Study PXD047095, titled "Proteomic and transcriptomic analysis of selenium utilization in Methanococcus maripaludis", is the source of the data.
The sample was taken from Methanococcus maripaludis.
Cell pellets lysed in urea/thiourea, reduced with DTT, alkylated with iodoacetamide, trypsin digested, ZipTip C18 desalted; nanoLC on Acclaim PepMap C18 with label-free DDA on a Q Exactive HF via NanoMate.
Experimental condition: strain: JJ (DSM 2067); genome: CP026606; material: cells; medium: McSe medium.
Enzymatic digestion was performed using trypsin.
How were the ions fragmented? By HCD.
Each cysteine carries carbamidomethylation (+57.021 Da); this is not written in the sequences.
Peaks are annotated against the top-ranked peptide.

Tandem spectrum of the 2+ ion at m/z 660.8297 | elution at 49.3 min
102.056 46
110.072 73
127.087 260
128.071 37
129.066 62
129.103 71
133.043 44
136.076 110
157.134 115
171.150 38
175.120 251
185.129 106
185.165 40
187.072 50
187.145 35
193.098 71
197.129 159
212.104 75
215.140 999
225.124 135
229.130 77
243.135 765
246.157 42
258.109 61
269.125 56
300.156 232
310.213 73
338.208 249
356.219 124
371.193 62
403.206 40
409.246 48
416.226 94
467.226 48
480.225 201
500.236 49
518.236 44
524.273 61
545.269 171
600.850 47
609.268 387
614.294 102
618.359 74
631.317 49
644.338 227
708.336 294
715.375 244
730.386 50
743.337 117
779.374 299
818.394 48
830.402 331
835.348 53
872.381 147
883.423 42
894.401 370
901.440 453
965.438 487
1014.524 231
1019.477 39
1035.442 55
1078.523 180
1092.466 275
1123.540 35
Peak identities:
175.12 → y1 +R
246.16 → y2 +A
480.23 → y4 +SM[+15.9949]
609.27 → y5 +E
708.34 → y6 +V
779.37 → y7 +A
894.40 → y8 +D
965.44 → y9 +A
1078.52 → y10 +I
243.14 → b2 +EI
356.22 → b3 +I
229.13 → y2-17
416.23 → y4-64
545.27 → y5-64
644.34 → y6-64
715.38 → y7-64
830.40 → y8-64
901.44 → y9-64
1014.52 → y10-64
225.12 → b2-18
338.21 → b3-18
409.25 → b4-18
524.27 → b5-18
102.06 → a1
215.14 → a2
157.13 → IA-28 internal
185.13 → IA internal
187.07 → AD internal
258.11 → ADA internal
300.16 → IAD internal
371.19 → IADA internal
Sequences that fit:
1. EIIADAVESM[+15.9949]AR | 99%
Modified residues: oxidation on M10 | Chemical formula: C54H93N15O21S | Calculated monoisotopic mass: 1319.6391 Da | Precursor error: +4.3 ppm | Share of listed intensity explained: 75% | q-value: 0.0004 | Protein match: Dihydroxy-acid dehydratase (ilvD, Q6M0F3) | Protein's organism: Methanococcus maripaludis | Precursor neutral mass: 1319.645 Da